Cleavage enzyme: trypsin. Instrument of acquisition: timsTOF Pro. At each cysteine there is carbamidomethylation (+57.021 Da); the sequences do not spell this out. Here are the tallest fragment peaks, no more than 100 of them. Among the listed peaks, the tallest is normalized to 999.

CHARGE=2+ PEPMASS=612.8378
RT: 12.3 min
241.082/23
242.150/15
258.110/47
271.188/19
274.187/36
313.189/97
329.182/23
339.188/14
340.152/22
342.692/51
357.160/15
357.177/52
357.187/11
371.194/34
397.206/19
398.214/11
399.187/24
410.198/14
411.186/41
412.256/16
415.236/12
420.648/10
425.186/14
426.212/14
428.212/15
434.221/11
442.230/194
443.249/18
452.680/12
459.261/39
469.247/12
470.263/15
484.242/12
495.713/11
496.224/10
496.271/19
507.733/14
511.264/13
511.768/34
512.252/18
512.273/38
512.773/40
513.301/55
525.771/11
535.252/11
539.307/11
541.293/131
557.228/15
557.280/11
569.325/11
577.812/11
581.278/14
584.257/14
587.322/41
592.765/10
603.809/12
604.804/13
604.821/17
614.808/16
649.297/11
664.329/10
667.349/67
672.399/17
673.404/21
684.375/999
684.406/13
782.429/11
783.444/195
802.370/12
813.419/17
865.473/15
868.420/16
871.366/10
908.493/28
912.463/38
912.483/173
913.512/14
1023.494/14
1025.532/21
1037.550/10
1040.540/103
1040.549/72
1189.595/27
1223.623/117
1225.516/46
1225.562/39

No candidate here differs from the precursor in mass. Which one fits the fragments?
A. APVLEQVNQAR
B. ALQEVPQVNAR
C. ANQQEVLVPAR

B = ALQEVPQVNAR. Matched b and y ions: 1 for A, 11 for B and 0 for C.

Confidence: almost certain, 99%
Annotated peaks: 242.150 is internal-LQ, 313.189 is b3, 342.692 is y6^2, 357.177 is internal-QEV, 442.230 is b4, 459.261 is y4, 511.768 is y9-H2O^2, 512.273 is y9-NH3^2, 512.773 is y9-NH3^2 M+1, 513.301 is a5, 541.293 is b5, 587.322 is y5, 667.349 is y6-NH3, 684.375 is y6, 783.444 is y7, 865.473 is b8, 912.483 is y8, 1040.549 is y9